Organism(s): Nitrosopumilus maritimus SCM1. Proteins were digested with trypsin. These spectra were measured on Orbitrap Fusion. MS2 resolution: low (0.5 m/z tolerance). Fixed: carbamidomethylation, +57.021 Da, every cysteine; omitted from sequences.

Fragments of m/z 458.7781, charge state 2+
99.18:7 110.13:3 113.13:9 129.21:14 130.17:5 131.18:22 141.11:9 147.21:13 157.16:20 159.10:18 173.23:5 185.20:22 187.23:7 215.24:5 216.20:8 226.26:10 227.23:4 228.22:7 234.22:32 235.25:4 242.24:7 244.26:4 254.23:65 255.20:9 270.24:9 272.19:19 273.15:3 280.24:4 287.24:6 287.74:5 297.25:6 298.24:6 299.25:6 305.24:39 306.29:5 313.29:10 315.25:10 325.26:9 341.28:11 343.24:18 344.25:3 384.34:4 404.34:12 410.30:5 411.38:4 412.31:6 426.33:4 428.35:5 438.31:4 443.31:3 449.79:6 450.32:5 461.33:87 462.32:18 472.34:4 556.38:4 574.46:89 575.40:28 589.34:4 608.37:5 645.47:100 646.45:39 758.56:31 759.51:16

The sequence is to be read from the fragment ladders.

The precursor is at m/z 458.7781, its charge is 2+, and its neutral mass is 915.542 Da.

We read the y series from the C-terminus, starting from water plus a proton (19.018):
y1 147.21: +128.19 = K/Q
y2 234.22: +87.01 = S
y3 305.24: +71.02 = A
y4 404.34: +99.10 = V
y5 461.33: +56.99 = G
y6 574.46: +113.13 = L/I
y7 645.47: +71.01 = A
y8 758.56: +113.09 = L/I
The last y ion falls 157.99 short of MH+, which corresponds to maybe A + S, or G + T; order not shown

The b-ion series, read from the N-terminus, with a start of 1.007 (one proton):
b2 159.10: +158.09 = maybe A + S, or G + T; order not shown
b3 272.19: +113.09 = L/I
b4 343.24: +71.05 = A

Together the steps give <158.09>LALGVAS(K/Q), with each open stretch written as its mass. I and L are not distinguished.

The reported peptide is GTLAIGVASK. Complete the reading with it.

158.09 Da is GT, whose residues add up to 158.069.
Whole peptide: calculated 915.539 Da, measured 915.542.

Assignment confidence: very strong, 99%
Annotation: 147.21 is y1 | 234.22 is y2 | 305.24 is y3 | 404.34 is y4 | 461.33 is y5 | 574.46 is y6 | 287.74 is y6²⁺ | 645.47 is y7 | 758.56 is y8 | 159.10 is b2 | 272.19 is b3 | 343.24 is b4 | 129.21 is y1-H2O | 216.20 is y2-H2O | 287.24 is y3-H2O | 443.31 is y5-H2O | 556.38 is y6-H2O | 141.11 is b2-H2O | 254.23 is b3-H2O | 325.26 is b4-H2O | 438.31 is b5-H2O | 131.18 is a2 | 244.26 is a3 | 315.25 is a4 | 428.35 is a5 | 449.79 is precursor-H2O²⁺ | 462.32 is y5 13C | 575.40 is y6 13C | 646.45 is y7 13C | 759.51 is y8 13C